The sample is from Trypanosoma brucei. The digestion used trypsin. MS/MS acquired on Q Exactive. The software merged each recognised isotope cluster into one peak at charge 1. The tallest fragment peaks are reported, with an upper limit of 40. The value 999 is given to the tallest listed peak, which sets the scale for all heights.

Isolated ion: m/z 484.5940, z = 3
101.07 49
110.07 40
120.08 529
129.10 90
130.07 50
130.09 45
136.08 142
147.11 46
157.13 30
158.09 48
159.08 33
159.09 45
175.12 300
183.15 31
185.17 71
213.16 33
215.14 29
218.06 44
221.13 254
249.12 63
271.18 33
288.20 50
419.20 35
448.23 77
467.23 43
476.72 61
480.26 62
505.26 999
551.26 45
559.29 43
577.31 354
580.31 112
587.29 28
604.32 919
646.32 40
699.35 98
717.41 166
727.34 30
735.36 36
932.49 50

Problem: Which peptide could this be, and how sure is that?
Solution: TFTGLGSAIVGC[Carbamidomethyl]IR, 99%

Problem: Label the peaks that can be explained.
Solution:
505.26  y4
604.32  y5
120.08  imm. F
175.12  y1
221.13  a2
717.41  y6
448.23  y3
185.17  internal-IV-28
249.12  b2
932.49  y9
288.20  y2
158.09  y1-17
218.06  internal-GC[Carbamidomethyl]
559.29  b6-18
646.32  b7-18
735.36  b8
271.18  y2-17
213.16  internal-IV
159.08  internal-TG
587.29  y5-17

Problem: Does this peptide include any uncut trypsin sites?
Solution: No site was missed.

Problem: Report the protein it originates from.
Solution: Nodulin-like domain-containing protein (Tb07.2F2.150, Q57VL1), residues 162 to 175.

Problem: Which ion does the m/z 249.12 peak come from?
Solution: The identity of the m/z 249.12 peak is b2: the first 2 residues (TF), charge 1+.